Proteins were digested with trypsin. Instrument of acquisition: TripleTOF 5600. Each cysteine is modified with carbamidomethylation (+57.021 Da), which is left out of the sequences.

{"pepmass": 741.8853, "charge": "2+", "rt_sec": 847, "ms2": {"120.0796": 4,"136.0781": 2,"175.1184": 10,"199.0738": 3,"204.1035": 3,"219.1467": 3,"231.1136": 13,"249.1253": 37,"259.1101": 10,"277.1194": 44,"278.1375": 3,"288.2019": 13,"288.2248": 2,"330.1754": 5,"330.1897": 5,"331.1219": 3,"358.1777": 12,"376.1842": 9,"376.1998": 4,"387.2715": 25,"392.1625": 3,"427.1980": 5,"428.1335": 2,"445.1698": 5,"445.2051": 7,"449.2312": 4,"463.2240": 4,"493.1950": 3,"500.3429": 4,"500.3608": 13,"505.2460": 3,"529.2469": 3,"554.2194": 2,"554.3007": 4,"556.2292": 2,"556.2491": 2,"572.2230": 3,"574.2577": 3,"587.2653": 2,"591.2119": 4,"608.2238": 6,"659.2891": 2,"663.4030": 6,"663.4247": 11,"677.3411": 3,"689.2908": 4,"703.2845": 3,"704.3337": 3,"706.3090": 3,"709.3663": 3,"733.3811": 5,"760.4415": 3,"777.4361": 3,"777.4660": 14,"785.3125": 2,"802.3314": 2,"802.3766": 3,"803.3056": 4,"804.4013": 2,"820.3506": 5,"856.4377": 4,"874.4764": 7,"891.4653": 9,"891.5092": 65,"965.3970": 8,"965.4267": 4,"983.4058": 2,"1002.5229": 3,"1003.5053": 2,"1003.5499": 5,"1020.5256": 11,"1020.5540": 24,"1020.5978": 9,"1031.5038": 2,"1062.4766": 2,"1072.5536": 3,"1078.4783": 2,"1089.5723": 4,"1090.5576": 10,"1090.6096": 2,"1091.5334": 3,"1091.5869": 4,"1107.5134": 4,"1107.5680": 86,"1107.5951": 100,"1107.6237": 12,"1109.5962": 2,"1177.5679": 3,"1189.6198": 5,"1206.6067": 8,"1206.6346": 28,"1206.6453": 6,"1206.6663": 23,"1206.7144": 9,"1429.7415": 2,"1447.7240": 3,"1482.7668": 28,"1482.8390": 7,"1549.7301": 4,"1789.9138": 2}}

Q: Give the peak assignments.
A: 175.1184: y1; 288.2019: y2; 387.2715: y3; 500.3608: y4; 663.4247: y5; 777.4660: y6; 891.5092: y7; 1020.5540: y8; 1107.5680: y9; 554.3007: y9++; 1206.6453: y10; 277.1194: b2; 376.1842: b3; 463.2240: b4; 706.3090: b6; 820.3506: b7; 983.4058: b8; 760.4415: y6-NH3; 874.4764: y7-NH3; 1002.5229: y8-H2O; 1003.5053: y8-NH3; 1089.5723: y9-H2O; 1090.5576: y9-NH3; 1189.6198: y10-NH3; 259.1101: b2-H2O; 358.1777: b3-H2O; 445.2051: b4-H2O; 574.2577: b5-H2O; 689.2908: b6-NH3; 802.3314: b7-H2O; 803.3056: b7-NH3; 965.3970: b8-H2O; 1078.4783: b9-H2O; 1177.5679: b10-H2O; 249.1253: a2; 733.3811: parent-NH3++; 1482.7668: parent; 445.1698: internal-SENN; 505.2460: internal-NNYI; 120.0796: imm F; 136.0781: imm Y

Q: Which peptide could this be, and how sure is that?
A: EFVSENNYIVIR (0.99)

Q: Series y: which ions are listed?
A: y1, y2, y3, y4, y5, y6, y7, y8, y9 and y10.

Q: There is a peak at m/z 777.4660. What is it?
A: At m/z 777.4660: y6, corresponding to the last 6 residues (NYIVIR), charge 1+.